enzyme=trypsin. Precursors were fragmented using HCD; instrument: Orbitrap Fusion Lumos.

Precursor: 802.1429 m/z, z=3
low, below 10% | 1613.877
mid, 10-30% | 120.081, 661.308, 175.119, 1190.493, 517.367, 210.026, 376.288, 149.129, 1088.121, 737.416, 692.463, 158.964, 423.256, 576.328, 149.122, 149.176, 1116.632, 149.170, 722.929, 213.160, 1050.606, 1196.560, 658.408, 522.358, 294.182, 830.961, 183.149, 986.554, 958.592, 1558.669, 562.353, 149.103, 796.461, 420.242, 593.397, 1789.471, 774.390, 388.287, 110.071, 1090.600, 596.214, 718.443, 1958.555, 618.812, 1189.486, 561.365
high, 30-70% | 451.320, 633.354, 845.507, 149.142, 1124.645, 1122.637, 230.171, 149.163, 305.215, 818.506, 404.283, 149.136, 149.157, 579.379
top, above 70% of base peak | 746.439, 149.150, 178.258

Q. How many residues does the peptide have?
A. 16 amino acid residues.

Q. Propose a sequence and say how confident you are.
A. (+304.21)-VLNLSEELRDIPQAAK(+304.21) (99%)

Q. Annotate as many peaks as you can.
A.
* 451.320 = y1 +K(+304.21)
* 522.358 = y2 +A
* 593.397 = y3 +A
* 818.506 = y5 +PQ
* 658.408 = y9²⁺
* 722.929 = y10²⁺ +E
* 830.961 = y12²⁺ +SE
* 404.283 = b1 +(+304.21)-V
* 517.367 = b2 +L
* 737.416 = b10²⁺
* 376.288 = a1
* 796.461 = parent-NH3³⁺
* 305.215 = whole tag

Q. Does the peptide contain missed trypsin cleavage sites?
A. The chain stayed uncut after R9, which makes 1.

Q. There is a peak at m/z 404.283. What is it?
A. The annotation at m/z 404.283 is b1, which stands for the first residue (V), charge 1+.

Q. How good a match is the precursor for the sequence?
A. The calculated m/z is 802.1400, so the error is +3.6 ppm.